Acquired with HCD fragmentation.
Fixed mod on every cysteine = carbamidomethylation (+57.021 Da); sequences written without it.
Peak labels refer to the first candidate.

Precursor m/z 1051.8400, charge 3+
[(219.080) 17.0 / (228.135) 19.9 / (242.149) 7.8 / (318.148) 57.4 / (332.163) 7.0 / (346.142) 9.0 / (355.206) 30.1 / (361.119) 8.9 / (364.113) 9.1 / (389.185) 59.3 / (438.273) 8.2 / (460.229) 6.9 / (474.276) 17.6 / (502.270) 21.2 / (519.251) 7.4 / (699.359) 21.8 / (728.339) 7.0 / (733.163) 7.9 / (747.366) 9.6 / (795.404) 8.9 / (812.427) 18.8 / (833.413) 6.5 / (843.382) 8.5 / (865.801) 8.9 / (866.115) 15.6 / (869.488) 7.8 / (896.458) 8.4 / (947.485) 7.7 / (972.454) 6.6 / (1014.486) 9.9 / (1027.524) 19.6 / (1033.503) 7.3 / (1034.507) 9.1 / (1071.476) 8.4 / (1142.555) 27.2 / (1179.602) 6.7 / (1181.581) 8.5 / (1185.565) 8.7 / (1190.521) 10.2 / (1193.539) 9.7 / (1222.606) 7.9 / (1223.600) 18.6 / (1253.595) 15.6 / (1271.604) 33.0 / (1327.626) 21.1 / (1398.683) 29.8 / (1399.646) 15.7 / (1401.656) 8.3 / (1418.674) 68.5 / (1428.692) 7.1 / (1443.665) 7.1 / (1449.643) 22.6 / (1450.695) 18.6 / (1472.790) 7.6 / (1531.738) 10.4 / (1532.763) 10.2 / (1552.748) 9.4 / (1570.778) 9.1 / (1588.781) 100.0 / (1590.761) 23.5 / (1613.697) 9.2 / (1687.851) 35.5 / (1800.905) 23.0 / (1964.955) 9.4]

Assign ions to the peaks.
355.21: y3
699.36: y6
1027.52: y9
1142.56: y10
1271.60: y11
1418.67: y12
1531.74: y13
1588.78: y14
1687.85: y15
1800.91: y16
318.15: b3
389.19: b4
502.27: b5
1190.52: b11
795.40: y7-NH3
1253.60: y11-H2O
1401.66: y12-NH3
1570.78: y14-H2O
438.27: b5-CH4SO
1449.64: b13-NH3
474.28: a5
219.08: M[Oxidation]A internal
228.14: NL internal
242.15: LQ internal
332.16: M[Oxidation]AL internal
361.12: EAC internal

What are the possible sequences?
AVM[Oxidation]ALQEACEAYLVGLFEDTNLCAIHAK
Confidence: 0.98

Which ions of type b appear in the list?
b3, b4, b5 and b11.

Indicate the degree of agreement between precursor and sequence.
Calculation gives m/z 1051.8400, hence an error of 0.0 ppm.